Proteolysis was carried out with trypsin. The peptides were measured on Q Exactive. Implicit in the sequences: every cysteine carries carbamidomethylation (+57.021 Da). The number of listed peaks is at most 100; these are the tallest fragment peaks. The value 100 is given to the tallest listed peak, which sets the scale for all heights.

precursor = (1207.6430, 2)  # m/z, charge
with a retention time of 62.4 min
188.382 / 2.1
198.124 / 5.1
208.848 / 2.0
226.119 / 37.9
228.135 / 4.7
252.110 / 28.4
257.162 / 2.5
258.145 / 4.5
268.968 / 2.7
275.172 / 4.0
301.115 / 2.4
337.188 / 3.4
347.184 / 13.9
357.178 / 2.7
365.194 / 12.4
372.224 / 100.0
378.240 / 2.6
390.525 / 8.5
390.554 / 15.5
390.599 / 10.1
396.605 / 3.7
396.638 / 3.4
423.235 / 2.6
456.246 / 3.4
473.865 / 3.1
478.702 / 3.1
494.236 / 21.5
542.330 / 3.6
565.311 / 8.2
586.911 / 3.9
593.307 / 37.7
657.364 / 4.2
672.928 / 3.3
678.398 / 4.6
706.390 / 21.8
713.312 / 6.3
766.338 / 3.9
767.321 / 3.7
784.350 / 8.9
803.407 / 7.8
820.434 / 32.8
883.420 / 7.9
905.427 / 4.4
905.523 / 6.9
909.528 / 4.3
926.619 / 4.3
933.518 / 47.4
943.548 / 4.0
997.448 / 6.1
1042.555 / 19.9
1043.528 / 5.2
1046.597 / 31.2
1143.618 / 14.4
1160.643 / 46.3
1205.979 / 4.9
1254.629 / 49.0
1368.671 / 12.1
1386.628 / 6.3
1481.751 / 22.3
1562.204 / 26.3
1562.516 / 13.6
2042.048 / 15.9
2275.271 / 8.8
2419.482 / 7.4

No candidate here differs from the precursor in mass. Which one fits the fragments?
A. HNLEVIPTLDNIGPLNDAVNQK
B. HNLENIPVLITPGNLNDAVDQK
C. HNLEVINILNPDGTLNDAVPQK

HNLEVINILNPDGTLNDAVPQK, labeled C. b and y ions with a match: 6 for A, 4 for B and 17 for C.

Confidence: 0.99
Ion assignments:
mz,ion
198.124,internal PQ-CO
226.119,internal PQ
228.135,internal NL
252.110,b2
257.162,y2-H2O
258.145,y2-NH3
275.172,y2
301.115,internal NDA
347.184,b3-H2O
357.178,internal NLE
365.194,b3
372.224,y3
456.246,internal NLEV
494.236,b4
542.330,y5
565.311,a5
593.307,b5
657.364,y6
678.398,a6
706.390,b6
803.407,b7-NH3
820.434,b7
905.523,a8
933.518,b8
1042.555,y10
1046.597,b9
1143.618,b10-NH3
1160.643,b10
1254.629,y12
1368.671,y13
1481.751,y14